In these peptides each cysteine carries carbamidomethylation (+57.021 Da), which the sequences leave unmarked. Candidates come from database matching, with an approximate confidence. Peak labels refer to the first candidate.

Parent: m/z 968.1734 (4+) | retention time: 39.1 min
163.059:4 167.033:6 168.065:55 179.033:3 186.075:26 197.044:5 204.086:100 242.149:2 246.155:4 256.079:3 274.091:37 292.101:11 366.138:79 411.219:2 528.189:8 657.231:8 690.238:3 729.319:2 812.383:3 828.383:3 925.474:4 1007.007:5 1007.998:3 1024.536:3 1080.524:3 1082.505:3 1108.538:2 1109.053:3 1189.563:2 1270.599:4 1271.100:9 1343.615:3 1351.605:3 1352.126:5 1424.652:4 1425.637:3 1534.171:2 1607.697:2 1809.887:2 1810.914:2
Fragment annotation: y3 at 411.22, y6 at 812.38, y7 at 925.47, y8 at 1024.54, oxonium HexNAc-2H2O at 168.07, oxonium HexNAc-H2O at 186.08, oxonium HexNAc at 204.09, oxonium NeuAc-H2O at 274.09, oxonium NeuAc at 292.10, oxonium HexHexNAc at 366.14, oxonium Hex2HexNAc at 528.19, oxonium HexHexNAcNeuAc at 657.23, Y1²⁺ at 1007.01, Y2²⁺ at 1108.54, Y3²⁺ at 1189.56, Y4²⁺ at 1270.60, Y5²⁺ at 1351.61, internal LQ at 242.15, Y4²⁺ iso1 at 1271.10
Candidate sequences:
1) LN[Glycan:HexNAc4Hex5Fuc1NeuAc1]DTTLQVLNTWYTK - 90%
Intensity explained: 84% | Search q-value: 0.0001 | Precursor neutral mass: 3868.664 Da | Residues whose order the peaks leave open: L1-Q7, N10-W12, Y13-K15

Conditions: Protease for the digest: trypsin. Fragment ions were generated by HCD.